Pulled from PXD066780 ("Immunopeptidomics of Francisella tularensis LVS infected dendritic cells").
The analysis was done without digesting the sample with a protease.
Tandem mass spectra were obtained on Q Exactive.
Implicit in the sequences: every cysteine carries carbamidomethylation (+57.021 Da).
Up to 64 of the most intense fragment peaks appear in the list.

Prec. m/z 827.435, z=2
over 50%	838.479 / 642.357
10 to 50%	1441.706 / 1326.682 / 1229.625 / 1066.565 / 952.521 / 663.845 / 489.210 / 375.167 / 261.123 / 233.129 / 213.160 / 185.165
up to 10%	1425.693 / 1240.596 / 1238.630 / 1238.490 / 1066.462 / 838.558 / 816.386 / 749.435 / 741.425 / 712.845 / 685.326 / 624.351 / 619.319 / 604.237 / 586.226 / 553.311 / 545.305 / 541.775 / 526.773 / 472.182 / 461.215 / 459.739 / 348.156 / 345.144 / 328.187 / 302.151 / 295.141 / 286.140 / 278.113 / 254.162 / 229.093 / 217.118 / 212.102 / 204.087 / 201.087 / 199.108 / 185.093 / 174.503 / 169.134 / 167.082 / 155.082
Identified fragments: y5 at 545.305; y6 at 642.357; y7 at 741.425; y8 at 838.479; y9 at 952.521; y10 at 1066.565; y11 at 1229.625; y12 at 1326.682; y12 2+ at 663.845; y13 at 1441.706; b2 at 213.160; b3 at 328.187; b7 at 816.386; y2-H2O at 201.087; y6-H2O at 624.351; y13-NH3 2+ at 712.845; b6-NH3 at 685.326; a2 at 185.165; int(NP) at 212.102; int(NN) at 229.093; int(PY-CO) at 233.129; int(PR) at 254.162; int(PY) at 261.123; int(YN) at 278.113; int(PYN) at 375.167; int(PYNN) at 489.210; int(PRGLE) at 553.311
What it could be:
- IVDPYNNPVPRGLEA - very high, 99%
Theoretical neutral mass: 1652.8522 Da | Bonds covered: 9 of 14 | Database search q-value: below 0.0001 | Protein: Aquaporin-3 (Aqp3, Q8R2N1) | Residues: 178-192 | Taxon: Mus musculus | Observed mass: 1652.855 Da | Residues whose order the peaks leave open: I1-V2, R11-A15